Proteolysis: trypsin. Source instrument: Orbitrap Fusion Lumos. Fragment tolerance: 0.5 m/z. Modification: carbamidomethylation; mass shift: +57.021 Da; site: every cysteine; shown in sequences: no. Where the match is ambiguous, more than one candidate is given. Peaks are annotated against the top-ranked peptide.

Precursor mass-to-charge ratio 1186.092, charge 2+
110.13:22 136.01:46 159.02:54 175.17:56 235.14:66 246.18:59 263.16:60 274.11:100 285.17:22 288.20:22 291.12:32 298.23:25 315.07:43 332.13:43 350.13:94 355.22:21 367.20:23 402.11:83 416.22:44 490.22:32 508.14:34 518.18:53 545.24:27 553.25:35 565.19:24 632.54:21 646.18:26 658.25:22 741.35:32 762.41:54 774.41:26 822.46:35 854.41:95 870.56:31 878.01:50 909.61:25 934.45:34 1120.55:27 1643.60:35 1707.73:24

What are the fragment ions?
imm H	110.13
imm W	159.02
y1	175.17
a2	235.14
b2	263.16
y2	288.20
b3-H2O	332.13
b3	350.13
y3	416.22
b4-H2O	518.18
y4	545.24
b5-H2O	646.18
y5	658.25
y12++	762.41
y14++	854.41
y15-H2O++	909.61
y7	934.45
y14	1707.73

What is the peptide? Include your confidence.
YVSWQPSPLEHIEM[Oxidation]LEQLR
Assignment confidence: 99%